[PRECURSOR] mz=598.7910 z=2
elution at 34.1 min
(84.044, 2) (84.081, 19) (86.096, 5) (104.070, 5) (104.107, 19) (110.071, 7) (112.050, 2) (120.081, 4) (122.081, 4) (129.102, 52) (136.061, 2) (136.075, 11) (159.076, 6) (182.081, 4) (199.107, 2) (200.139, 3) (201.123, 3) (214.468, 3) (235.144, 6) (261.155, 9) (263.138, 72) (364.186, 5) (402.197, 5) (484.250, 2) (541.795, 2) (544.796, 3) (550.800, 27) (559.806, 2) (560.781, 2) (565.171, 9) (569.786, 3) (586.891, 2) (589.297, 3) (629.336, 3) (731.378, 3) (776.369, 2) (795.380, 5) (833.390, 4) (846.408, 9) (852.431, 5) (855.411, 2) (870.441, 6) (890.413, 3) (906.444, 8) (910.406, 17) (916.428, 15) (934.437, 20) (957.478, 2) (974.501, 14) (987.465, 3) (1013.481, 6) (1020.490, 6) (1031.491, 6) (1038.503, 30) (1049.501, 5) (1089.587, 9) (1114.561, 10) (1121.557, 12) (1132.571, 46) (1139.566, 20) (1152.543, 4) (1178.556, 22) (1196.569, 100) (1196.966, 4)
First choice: SAKDARGM[+15.9949]TPF
Match confidence: confident
PTMs: oxidation on M8 | Elemental formula: C50H81N15O17S | Calculated monoisotopic mass: 1195.5656 Da | Share of listed intensity explained: 51% | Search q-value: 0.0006 | From protein: E3 ubiquitin-protein ligase UBR5 (UBR5, O95071) | Measured neutral mass: 1195.567 Da | Order taken from the database: S1-A2, A5-R6, G7-M8
Peak labels: 1196.57 = precursor, 263.14 = y2, 1038.50 = y9, 934.44 = b9, 84.08 = immonium K-NH3, 910.41 = y8, 916.43 = b9-H2O, 974.50 = y9-CH4SO, 846.41 = y8-CH4SO, 906.44 = a9, 870.44 = b9-CH4SO, 1031.49 = b10, 1020.49 = y9-H2O, 159.08 = b2, 1013.48 = b10-H2O, 402.20 = b4, 795.38 = y7, 364.19 = y3, 833.39 = b8, 120.08 = immonium F, 629.34 = b6, 731.38 = y7-CH4SO

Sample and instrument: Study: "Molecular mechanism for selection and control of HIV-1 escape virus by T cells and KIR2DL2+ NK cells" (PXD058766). Species listed for the study: Homo sapiens and Human immunodeficiency virus 1. Sample details: strain: CD4.221-C*12:02; material: B lymphoblastoid cells; treatment: HIV-1 NL4-3 infection; genotype: virus wild type; time: 3 days post infection; extract: HLA class I peptides (W6/32 immunoprecipitation); fraction: odd fraction pool. Digestion: none; peptides measured without protease treatment. Acquisition was done on Q Exactive HF.